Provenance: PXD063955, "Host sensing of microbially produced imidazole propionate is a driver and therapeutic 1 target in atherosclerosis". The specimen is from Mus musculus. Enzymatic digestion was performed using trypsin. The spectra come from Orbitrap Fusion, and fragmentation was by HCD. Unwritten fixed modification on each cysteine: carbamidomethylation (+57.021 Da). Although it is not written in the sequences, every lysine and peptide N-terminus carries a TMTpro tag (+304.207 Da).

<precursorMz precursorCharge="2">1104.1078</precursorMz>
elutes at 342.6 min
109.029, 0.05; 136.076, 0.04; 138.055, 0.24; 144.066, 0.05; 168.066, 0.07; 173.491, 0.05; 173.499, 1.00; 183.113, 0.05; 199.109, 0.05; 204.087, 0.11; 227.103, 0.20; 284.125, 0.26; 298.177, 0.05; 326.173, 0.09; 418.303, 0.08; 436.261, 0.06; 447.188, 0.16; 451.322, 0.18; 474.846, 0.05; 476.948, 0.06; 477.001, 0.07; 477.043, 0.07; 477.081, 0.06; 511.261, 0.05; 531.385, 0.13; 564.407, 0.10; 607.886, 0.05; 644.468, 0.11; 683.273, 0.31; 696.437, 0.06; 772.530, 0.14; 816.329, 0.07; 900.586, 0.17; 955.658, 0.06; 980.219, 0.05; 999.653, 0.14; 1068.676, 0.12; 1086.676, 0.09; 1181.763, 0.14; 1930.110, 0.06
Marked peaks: {"y6": 683.273, "b1 +L": 418.303, "b2 +L": 531.385, "b3 +L": 644.468, "b4 +Q": 772.530, "b5 +Q": 900.586, "b6 +V": 999.653, "b7-18": 1068.676, "b8-18": 1181.763, "internal PGE": 284.125, "internal SLP": 298.177, "internal PEV": 326.173, "internal PGEY": 447.188, "imm(Y)": 136.076}
Possible peptides: {"LLLQQVSLPEVPGEYSM": "99%"}
Mods: only the fixed ones
Chemical formula: C94[13C]7H164N20[15N]2O30S
Monoisotopic mass: 2206.1880 Da
Precursor mass error: +5.9 ppm
Intensity explained: 39%
Cleavages seen: 7 of 16
Order taken from the database: S7-V11, P12-M17